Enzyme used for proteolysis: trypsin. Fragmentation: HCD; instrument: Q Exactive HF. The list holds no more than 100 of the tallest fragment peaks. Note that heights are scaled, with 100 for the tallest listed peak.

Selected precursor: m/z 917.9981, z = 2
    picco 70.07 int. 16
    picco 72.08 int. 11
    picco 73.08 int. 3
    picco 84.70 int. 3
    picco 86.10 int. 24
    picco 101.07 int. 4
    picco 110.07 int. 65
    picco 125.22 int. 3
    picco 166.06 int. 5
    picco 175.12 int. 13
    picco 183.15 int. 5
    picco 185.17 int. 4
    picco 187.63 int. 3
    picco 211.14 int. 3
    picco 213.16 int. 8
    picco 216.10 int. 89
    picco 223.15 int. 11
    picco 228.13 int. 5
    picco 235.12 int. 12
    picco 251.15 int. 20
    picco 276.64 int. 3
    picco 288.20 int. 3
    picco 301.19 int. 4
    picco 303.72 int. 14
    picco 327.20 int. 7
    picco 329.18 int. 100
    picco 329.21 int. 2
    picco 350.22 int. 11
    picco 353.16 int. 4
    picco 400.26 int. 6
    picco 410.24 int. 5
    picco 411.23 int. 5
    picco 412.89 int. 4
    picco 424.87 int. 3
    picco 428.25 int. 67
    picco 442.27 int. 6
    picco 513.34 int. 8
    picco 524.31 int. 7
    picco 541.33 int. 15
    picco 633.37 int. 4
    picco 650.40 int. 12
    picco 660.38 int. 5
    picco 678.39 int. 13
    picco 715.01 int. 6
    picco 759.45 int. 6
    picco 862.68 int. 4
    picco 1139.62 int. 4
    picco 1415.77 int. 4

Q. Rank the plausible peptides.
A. TNIVLHPADDLMQVLR
Match probability: 0.99

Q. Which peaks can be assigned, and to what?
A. y1 = 175.12, y2 = 288.20, y6 = 759.45, b2 = 216.10, b3 = 329.18, b4 = 428.25, b5 = 541.33, b6 = 678.39, b4-H2O = 410.24, b4-NH3 = 411.23, b5-NH3 = 524.31, b6-H2O = 660.38, a3 = 301.19, a4 = 400.26, a5 = 513.34, a6 = 650.40, int. IV-CO = 185.17, int. IV = 213.16, int. LH-CO = 223.15, int. NI = 228.13, int. HP = 235.12, int. LH = 251.15, int. NIV = 327.20, int. VLH = 350.22, Imm-P = 70.07, Imm-V = 72.08, Imm-L/I = 86.10, Imm-Q = 101.07, Imm-H = 110.07

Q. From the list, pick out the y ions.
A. y1, y2 and y6.

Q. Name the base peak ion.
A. Ion: b3. m/z: 329.18. Corresponds to the first 3 residues (TNI), charge 1+.